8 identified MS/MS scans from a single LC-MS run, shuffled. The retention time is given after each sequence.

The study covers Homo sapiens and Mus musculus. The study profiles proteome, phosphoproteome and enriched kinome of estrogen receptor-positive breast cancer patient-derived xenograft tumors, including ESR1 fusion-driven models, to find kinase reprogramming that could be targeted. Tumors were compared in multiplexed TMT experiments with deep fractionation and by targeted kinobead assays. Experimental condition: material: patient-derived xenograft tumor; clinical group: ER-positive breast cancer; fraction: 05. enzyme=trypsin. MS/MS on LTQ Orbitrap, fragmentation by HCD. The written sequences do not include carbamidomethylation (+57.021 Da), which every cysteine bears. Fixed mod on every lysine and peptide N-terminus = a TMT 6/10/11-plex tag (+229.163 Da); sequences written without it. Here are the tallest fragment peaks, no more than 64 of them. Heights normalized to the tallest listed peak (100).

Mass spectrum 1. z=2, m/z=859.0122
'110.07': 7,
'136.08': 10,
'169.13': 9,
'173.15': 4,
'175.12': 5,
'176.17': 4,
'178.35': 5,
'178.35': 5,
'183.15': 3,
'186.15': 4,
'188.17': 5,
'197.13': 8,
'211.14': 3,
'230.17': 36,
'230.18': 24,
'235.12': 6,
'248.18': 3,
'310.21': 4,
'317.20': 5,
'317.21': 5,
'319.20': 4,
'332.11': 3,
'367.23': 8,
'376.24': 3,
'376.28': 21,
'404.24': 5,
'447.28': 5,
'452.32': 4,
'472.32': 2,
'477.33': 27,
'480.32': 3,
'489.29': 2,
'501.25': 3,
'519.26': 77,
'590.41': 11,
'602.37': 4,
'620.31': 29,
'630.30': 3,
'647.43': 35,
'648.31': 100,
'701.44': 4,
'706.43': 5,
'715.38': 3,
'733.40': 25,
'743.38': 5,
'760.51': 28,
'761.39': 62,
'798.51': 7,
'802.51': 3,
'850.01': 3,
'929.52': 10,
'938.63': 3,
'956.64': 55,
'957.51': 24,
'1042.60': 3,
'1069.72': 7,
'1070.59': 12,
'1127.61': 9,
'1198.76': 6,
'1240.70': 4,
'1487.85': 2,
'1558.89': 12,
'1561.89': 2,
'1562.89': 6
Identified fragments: {"376.28": "y1 +K", "477.33": "y2 +T", "590.41": "y3 +L", "647.43": "y4 +G", "760.51": "y5 +L", "956.64": "y7 +PV", "1069.72": "y8 +L", "1198.76": "y9 +E", "317.20": "b1 +S", "404.24": "b2 +S", "519.26": "b3 +D", "648.31": "b4 +E", "761.39": "b5 +L", "957.51": "b7 +PV", "1070.59": "b8 +L", "1127.61": "b9 +G", "1240.70": "b10 +L", "938.63": "y7-H2O", "501.25": "b3-H2O", "630.30": "b4-H2O", "743.38": "b5-H2O", "376.24": "a2", "620.31": "a4", "733.40": "a5", "929.52": "a7", "1042.60": "a8", "850.01": "parent-H2O^2", "169.13": "internal-PV-CO", "183.15": "internal-LP-CO", "197.13": "internal-PV", "211.14": "internal-LP", "310.21": "internal-LPV", "332.11": "internal-SDE", "367.23": "internal-PVLG", "480.32": "internal-PVLGL", "230.17": "intact tag"}
Match: SSDELPVLGLTK
Match probability: 0.99
RT: 80.6 min

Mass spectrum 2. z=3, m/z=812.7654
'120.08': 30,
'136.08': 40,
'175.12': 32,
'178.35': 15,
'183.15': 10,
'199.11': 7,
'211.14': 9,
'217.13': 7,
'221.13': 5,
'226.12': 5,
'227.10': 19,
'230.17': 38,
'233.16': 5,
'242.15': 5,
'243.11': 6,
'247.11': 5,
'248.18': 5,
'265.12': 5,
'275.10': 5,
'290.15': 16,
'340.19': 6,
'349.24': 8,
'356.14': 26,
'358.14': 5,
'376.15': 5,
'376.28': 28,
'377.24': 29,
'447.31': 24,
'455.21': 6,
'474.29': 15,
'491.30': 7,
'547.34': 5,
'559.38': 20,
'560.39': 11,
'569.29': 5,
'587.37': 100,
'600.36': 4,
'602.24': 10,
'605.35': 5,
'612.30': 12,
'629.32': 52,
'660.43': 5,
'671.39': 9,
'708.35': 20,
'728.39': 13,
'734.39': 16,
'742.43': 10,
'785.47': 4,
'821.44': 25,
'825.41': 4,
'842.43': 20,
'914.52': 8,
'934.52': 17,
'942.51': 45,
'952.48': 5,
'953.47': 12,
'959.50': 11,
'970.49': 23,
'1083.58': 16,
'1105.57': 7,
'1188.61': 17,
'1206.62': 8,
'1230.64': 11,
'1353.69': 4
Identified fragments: {"175.12": "y1 +R", "290.15": "y2 +D", "629.32": "y5 +PLE", "728.39": "y6 +V", "842.43": "y7 +N", "970.49": "y8 +Q", "1083.58": "y9 +I", "1230.64": "y10 +F", "377.24": "b1 +F", "474.29": "b2 +P", "587.37": "b3 +I", "942.51": "b6 +PEE", "1105.57": "b7 +Y", "1206.62": "b8 +T", "1353.69": "b9 +F", "612.30": "y5-NH3", "825.41": "y7-NH3", "952.48": "y8-H2O", "953.47": "y8-NH3", "1188.61": "b8-H2O", "349.24": "a1", "559.38": "a3", "914.52": "a6", "183.15": "internal-PI-CO", "199.11": "internal-PE-CO", "211.14": "internal-PI", "227.10": "internal-PE", "242.15": "internal-IQ", "243.11": "internal-QN", "247.11": "internal-YT-H2O", "265.12": "internal-YT", "340.19": "internal-IPE", "356.14": "internal-PEE", "455.21": "internal-PLED", "120.08": "imm. F", "136.08": "imm. Y", "230.17": "intact tag"}
Match: FPIPEEYTFIQNVPLEDR
Match probability: 0.90
RT: 99.2 min

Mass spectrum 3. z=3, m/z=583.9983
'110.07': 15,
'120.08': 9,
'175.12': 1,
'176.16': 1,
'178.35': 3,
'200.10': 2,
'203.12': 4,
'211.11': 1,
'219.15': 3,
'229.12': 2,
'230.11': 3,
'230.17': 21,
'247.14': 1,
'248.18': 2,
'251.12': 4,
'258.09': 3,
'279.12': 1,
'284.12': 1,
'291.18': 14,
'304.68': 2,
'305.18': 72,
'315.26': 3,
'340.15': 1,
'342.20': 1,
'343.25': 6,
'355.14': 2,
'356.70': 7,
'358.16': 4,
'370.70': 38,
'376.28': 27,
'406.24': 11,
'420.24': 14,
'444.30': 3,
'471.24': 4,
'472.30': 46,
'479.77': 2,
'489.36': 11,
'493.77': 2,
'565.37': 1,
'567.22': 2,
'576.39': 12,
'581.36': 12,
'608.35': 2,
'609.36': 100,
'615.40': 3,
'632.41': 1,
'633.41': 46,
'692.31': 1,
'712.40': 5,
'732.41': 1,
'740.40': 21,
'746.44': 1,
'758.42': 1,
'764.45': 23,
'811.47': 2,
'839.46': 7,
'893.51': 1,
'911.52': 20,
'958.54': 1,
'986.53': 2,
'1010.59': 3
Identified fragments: {"376.28": "y1 +K", "489.36": "y2 +L", "576.39": "y3 +S", "633.41": "y4 +G", "764.45": "y5 +M", "911.52": "y6 +F", "1010.59": "y7 +V", "343.25": "b1 +L", "472.30": "b2 +E", "609.36": "b3 +H", "305.18": "b3^2", "740.40": "b4 +M", "370.70": "b4^2", "839.46": "b5 +V", "420.24": "b5^2", "986.53": "b6 +F", "493.77": "b6^2", "615.40": "y4-H2O", "746.44": "y5-H2O", "893.51": "y6-H2O", "315.26": "a1", "444.30": "a2", "581.36": "a3", "712.40": "a4", "811.47": "a5", "958.54": "a6", "219.15": "internal-VF-CO", "247.14": "internal-VF", "251.12": "internal-FM-CO", "279.12": "internal-FM", "110.07": "imm. H", "120.08": "imm. F", "230.17": "intact tag"}
Match: LEHMVFMGSLK
Match probability: 0.99
RT: 76.6 min

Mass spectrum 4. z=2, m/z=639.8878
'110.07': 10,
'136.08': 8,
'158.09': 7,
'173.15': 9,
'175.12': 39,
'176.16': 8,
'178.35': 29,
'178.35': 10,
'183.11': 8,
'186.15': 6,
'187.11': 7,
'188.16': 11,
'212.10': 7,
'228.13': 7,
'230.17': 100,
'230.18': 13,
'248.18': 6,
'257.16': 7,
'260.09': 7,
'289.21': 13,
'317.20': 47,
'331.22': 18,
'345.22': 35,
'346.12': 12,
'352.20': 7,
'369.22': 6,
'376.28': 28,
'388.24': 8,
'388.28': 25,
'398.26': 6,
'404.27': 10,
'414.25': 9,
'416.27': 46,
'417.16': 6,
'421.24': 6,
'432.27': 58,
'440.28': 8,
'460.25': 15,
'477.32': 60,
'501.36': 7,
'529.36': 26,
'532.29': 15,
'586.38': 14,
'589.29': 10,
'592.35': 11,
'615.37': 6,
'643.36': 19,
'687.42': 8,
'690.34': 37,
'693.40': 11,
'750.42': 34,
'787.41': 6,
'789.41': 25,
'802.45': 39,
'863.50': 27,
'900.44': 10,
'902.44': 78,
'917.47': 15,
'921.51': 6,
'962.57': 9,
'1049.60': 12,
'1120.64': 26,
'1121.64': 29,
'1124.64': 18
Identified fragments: {"376.28": "y1 +K", "477.32": "y2 +T", "592.35": "y3 +D", "693.40": "y4 +T", "750.42": "y5 +G", "863.50": "y6 +L", "962.57": "y7 +V", "317.20": "b1 +S", "416.27": "b2 +V", "529.36": "b3 +L", "586.38": "b4 +G", "687.42": "b5 +T", "802.45": "b6 +D", "398.26": "b2-H2O", "289.21": "a1", "388.28": "a2", "501.36": "a3", "230.17": "intact tag"}
Match: SVLGTDTK
Match probability: 0.99
RT: 41.4 min

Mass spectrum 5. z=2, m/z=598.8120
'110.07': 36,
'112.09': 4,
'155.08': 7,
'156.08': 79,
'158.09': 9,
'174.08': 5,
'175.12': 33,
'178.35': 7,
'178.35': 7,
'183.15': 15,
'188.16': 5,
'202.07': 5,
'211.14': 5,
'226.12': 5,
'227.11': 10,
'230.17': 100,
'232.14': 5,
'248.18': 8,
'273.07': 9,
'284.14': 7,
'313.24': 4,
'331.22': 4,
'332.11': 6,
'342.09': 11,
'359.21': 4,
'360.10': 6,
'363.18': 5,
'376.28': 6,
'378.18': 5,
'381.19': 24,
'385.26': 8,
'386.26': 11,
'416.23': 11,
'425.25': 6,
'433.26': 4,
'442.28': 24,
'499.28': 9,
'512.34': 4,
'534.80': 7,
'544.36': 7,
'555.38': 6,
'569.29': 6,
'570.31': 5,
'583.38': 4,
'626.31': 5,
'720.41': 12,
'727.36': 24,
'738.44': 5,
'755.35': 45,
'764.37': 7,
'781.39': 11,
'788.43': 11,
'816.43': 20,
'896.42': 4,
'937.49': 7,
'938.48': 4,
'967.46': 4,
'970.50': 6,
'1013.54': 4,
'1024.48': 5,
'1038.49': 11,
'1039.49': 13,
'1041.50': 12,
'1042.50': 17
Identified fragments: {"175.12": "y1 +R", "232.14": "y2 +G", "442.28": "y4 +PI", "781.39": "y7 +H[Oxidation]GE", "896.42": "y8 +D", "416.23": "b2 +AD", "569.29": "b3 +H[Oxidation]", "626.31": "b4 +G", "755.35": "b5 +E", "378.18": "b5^2", "158.09": "y1-NH3", "425.25": "y4-NH3", "764.37": "y7-NH3", "727.36": "a5", "110.07": "imm. H", "112.09": "imm. R-NH3", "230.17": "intact tag"}
Match: ADH[Oxidation]GEPIGR
Match probability: 0.90
RT: 28.0 min

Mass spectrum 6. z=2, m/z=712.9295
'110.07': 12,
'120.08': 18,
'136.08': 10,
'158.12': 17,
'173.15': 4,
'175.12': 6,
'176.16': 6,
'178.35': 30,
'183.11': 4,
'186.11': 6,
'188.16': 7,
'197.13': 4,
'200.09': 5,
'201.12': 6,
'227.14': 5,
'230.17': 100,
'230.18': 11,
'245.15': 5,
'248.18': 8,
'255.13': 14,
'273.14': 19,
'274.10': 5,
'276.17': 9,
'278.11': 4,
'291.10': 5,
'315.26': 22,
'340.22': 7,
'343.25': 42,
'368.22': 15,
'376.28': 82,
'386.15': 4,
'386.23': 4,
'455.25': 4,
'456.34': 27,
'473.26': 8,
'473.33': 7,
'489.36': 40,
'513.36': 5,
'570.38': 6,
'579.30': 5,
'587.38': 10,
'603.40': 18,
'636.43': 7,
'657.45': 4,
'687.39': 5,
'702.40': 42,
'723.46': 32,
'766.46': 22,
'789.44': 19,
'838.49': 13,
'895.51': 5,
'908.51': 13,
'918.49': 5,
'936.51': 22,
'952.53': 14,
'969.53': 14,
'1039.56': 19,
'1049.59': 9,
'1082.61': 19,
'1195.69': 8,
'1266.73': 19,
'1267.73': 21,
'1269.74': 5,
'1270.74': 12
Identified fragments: {"376.28": "y1 +K", "489.36": "y2 +I", "636.43": "y3 +F", "723.46": "y4 +S", "838.49": "y5 +D", "969.53": "y6 +M", "1082.61": "y7 +L", "343.25": "b1 +L", "456.34": "b2 +L", "587.38": "b3 +M", "702.40": "b4 +D", "789.44": "b5 +S", "936.51": "b6 +F", "1049.59": "b7 +I", "918.49": "b6-H2O", "315.26": "a1", "908.51": "a6", "120.08": "imm. F", "230.17": "intact tag"}
Match: LLMDSFIK
Match probability: 0.99
RT: 91.1 min

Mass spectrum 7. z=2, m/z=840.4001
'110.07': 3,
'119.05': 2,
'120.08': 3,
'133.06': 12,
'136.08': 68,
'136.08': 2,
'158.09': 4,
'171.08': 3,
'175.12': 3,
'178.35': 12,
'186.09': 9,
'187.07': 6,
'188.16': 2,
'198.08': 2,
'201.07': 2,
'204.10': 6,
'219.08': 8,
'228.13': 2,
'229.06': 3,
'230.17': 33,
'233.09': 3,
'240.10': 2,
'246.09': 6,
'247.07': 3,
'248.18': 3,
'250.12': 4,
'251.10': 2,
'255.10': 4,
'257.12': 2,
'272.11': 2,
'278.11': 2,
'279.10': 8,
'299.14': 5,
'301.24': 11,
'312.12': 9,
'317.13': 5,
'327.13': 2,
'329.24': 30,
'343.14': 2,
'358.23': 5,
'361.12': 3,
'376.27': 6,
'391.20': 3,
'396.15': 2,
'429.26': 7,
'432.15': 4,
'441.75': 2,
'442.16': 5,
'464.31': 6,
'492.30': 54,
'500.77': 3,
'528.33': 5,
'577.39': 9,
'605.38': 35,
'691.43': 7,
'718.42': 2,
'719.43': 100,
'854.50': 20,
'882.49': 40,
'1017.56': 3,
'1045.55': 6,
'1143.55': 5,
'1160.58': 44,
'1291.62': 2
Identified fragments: {"133.06": "y1 +N", "204.10": "y2 +A", "329.24": "b1 +V", "492.30": "b2 +Y", "605.38": "b3 +I", "719.43": "b4 +N", "882.49": "b5 +Y", "1045.55": "b6 +Y", "1160.58": "b7 +D", "1291.62": "b8 +M", "186.09": "y2-H2O", "187.07": "y2-NH3", "257.12": "y3-H2O", "1143.55": "b7-NH3", "301.24": "a1", "464.31": "a2", "577.39": "a3", "691.43": "a4", "854.50": "a5", "1017.56": "a6", "219.08": "internal-DM-CO", "228.13": "internal-IN", "246.09": "internal-MN", "247.07": "internal-DM", "250.12": "internal-NY-CO", "251.10": "internal-YD-CO", "278.11": "internal-NY", "279.10": "internal-YD", "299.14": "internal-YY-CO", "317.13": "internal-MNA", "327.13": "internal-YY", "361.12": "internal-DMN", "391.20": "internal-YIN", "432.15": "internal-DMNA", "442.16": "internal-YYD", "136.08": "imm. Y", "230.17": "intact tag"}
Match: VYINYYDMNAAN
Match probability: 0.99
RT: 74.4 min

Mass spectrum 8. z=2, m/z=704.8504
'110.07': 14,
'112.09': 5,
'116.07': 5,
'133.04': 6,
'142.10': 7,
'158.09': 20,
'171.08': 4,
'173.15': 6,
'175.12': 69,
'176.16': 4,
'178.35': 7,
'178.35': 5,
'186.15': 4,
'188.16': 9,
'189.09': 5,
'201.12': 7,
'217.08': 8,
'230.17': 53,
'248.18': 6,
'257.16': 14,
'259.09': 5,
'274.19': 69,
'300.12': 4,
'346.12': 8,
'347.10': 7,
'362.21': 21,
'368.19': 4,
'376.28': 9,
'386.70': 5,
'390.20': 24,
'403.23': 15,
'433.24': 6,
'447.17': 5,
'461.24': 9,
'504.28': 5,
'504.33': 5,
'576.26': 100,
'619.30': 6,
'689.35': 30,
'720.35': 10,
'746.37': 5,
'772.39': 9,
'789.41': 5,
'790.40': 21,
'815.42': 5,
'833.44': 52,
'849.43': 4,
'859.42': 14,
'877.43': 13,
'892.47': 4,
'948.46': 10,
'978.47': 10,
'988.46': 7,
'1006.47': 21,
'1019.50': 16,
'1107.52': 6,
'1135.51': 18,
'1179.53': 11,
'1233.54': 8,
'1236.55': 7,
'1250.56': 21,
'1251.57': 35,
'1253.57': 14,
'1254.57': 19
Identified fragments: {"175.12": "y1 +R", "274.19": "y2 +V", "403.23": "y3 +E", "619.30": "y5 +SE", "720.35": "y6 +T", "833.44": "y7 +I", "948.46": "y8 +D", "1019.50": "y9 +A", "390.20": "b1 +C", "461.24": "b2 +A", "576.26": "b3 +D", "689.35": "b4 +I", "790.40": "b5 +T", "877.43": "b6 +S", "1006.47": "b7 +E", "1135.51": "b8 +E", "158.09": "y1-NH3", "257.16": "y2-NH3", "815.42": "y7-H2O", "772.39": "b5-H2O", "859.42": "b6-H2O", "988.46": "b7-H2O", "362.21": "a1", "433.24": "a2", "849.43": "a6", "978.47": "a7", "1107.52": "a8", "171.08": "internal-TS-H2O", "189.09": "internal-TS", "217.08": "internal-SE", "259.09": "internal-EE", "346.12": "internal-SEE", "447.17": "internal-TSEE", "112.09": "imm. R-NH3", "133.04": "imm. C(cam)", "230.17": "intact tag"}
Match: CADITSEEVR
Match probability: 0.99
RT: 35.7 min